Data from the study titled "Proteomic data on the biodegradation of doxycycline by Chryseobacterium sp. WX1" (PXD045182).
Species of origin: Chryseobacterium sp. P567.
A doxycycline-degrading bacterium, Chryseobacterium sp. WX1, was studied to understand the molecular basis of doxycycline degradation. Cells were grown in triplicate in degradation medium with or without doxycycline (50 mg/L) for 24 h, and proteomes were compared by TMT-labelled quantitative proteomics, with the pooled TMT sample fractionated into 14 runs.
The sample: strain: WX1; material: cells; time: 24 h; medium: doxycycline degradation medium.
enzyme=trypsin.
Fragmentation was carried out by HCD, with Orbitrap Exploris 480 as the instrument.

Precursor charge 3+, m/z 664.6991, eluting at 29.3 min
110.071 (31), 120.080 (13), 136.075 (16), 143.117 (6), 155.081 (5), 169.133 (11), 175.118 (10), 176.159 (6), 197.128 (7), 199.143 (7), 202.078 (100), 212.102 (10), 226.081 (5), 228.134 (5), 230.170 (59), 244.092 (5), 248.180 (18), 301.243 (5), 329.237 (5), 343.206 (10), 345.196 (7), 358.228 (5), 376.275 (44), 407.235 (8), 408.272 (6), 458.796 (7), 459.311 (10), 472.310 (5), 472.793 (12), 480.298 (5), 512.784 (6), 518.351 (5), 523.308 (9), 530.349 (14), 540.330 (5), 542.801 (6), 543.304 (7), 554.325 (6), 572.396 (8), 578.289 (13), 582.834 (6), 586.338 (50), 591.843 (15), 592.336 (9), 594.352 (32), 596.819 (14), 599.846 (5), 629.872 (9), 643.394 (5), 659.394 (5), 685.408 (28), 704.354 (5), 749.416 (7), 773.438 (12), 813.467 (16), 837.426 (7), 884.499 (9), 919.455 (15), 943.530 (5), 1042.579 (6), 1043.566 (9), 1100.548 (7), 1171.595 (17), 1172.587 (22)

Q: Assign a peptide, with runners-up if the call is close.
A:
  [TMT6plex]-GALDVQATGINEAM[Oxidation]K[TMT6plex], 0.99

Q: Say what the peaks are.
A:
intact tag 230.170
b2+ 358.228
y1+ 376.275
y2-CH4SO+ 459.311
y2+ 523.308
y3-CH4SO+ 530.349
b4+ 586.338
y3+ 594.352
y4-CH4SO+ 659.394
b5+ 685.408
y5-CH4SO+ 773.438
b6+ 813.467
y5+ 837.426
b7+ 884.499
b9+ 1042.579

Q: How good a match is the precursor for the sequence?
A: The computed m/z is 664.6994; the error is therefore -0.4 ppm.

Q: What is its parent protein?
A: NADP-dependent malic enzyme (EU348_20275, A0A411DSP2, Chryseobacterium indologenes), residues 335 to 349.

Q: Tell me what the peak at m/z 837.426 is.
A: The ion observed at m/z 837.426 is y5+. It represents the last 5 residues (NEAMK), charge 1+.

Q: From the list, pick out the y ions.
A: y1, y2, y3 and y5.